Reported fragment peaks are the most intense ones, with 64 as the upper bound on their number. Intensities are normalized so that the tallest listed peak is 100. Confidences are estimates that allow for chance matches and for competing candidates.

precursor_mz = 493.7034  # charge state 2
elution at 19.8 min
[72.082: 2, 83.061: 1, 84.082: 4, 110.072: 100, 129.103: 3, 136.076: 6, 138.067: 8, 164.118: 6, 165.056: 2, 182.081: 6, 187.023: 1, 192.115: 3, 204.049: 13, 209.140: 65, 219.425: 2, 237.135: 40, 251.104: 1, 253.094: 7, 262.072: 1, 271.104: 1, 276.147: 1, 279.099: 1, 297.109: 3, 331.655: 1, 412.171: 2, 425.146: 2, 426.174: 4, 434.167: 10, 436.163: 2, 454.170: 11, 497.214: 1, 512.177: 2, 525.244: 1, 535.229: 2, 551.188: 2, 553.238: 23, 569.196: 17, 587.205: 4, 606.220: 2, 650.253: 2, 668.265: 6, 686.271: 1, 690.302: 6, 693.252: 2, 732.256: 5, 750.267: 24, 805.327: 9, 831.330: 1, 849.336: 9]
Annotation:
182.081: y1
297.109: y2
434.167: y3
606.220: y5
693.252: y6
750.267: y7
849.336: y8
237.135: b2
553.238: b6
690.302: b7
805.327: b8
279.099: y2-H2O
732.256: y7-H2O
831.330: y8-H2O
276.147: b3-H2O
535.229: b6-H2O
209.140: a2
525.244: a6
253.094: int DH
72.082: imm(V)
110.072: imm(H)
136.076: imm(Y)
Peptide candidates:
  HVGSGDHDY [99%]
Modified residues: none; Molecular formula: C41H55N13O16; Calculated monoisotopic mass: 985.3890 Da; Matched intensity: 76%; Bond coverage: 7 of 8; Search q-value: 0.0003; Protein match: Peroxisome proliferator-activated receptor gamma coactivator-related protein 1 (PPRC1, Q5VV67); Position in protein: 1290-1298; Taxon: Homo sapiens

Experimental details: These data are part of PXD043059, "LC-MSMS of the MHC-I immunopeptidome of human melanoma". The origin of the sample is Homo sapiens. Sample details: extract: MHC class I immunoprecipitated peptides. Note that the peptides were measured with no protease digestion. For these measurements the instrument was orbitrap.